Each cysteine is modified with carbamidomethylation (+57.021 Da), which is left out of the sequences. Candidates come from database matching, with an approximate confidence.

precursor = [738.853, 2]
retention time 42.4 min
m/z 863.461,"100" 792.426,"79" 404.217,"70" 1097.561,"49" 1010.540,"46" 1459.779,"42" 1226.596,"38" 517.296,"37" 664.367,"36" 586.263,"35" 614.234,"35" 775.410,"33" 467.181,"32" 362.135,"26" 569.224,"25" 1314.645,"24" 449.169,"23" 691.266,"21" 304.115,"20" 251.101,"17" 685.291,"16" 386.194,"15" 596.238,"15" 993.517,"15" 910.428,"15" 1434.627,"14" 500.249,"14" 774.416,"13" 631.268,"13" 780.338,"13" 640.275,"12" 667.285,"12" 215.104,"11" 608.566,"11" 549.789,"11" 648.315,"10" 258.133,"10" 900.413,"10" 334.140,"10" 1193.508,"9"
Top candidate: YSESFAQFLEQK
Estimated probability: 99%
Mods: none
Theoretical neutral mass: 1475.6933 Da
Matched intensity: 70%
Backbone bonds with an ion: 8 of 11
Residues the ladder does not order: Y1-S2, E10-K12
Ions assigned:
| m/z | ion |
|---|---|
| 863.461 | y7 |
| 792.426 | y6 |
| 404.217 | y3 |
| 1097.561 | y9 |
| 1010.540 | y8 |
| 1226.596 | y10 |
| 517.296 | y4 |
| 664.367 | y5 |
| 614.234 | b5 |
| 775.410 | y6-NH3 |
| 467.181 | b4 |
| 362.135 | b3-H2O |
| 449.169 | b4-H2O |
| 304.115 | internal-SES |
| 251.101 | b2 |
| 685.291 | b6 |
| 596.238 | b5-H2O |
| 993.517 | y8-NH3 |
| 774.416 | y6-H2O |
| 667.285 | b6-H2O |
| 648.315 | y11-H2O(2+) |

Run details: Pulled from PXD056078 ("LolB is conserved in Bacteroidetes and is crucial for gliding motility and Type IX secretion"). Species of origin: Flavobacterium johnsoniae. Peptides were generated by digestion with trypsin. Instrument: timsTOF Pro.